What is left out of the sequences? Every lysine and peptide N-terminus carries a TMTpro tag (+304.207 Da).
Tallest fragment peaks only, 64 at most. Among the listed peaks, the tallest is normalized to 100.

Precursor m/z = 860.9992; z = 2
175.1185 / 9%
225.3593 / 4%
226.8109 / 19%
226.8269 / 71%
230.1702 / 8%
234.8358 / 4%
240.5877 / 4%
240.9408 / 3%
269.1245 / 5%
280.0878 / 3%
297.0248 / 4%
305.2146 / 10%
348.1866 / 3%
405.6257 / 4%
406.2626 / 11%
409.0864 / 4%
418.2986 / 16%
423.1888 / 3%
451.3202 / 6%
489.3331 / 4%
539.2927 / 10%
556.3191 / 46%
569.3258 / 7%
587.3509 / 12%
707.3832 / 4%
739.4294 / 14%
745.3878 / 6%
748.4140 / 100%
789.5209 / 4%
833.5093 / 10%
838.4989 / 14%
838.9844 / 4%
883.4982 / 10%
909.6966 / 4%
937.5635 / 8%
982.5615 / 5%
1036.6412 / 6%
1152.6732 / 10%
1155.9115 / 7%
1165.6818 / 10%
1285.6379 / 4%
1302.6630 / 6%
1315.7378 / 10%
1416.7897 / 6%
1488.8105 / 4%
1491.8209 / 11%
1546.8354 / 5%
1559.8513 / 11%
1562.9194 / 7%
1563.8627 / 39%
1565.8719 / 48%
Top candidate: TYGLVVVEPGNLR 99%
Precursor mass error: -0.3 ppm; Share of listed intensity explained: 29%; Measured neutral mass: 1719.984 Da
Annotation: y1 (175.1185) | PGN internal (269.1245) | tag ion (305.2146) | b1 (406.2626) | y5-NH3 (539.2927) | y5 (556.3191) | b2 (569.3258) | b4 (739.4294) | b5 (838.4989) | y8 (883.4982) | b6 (937.5635) | y9 (982.5615) | b7 (1036.6412) | y11 (1152.6732) | b8 (1165.6818) | y12 (1315.7378)

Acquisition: Cleavage enzyme: trypsin. Spectrometer: Orbitrap Fusion Lumos.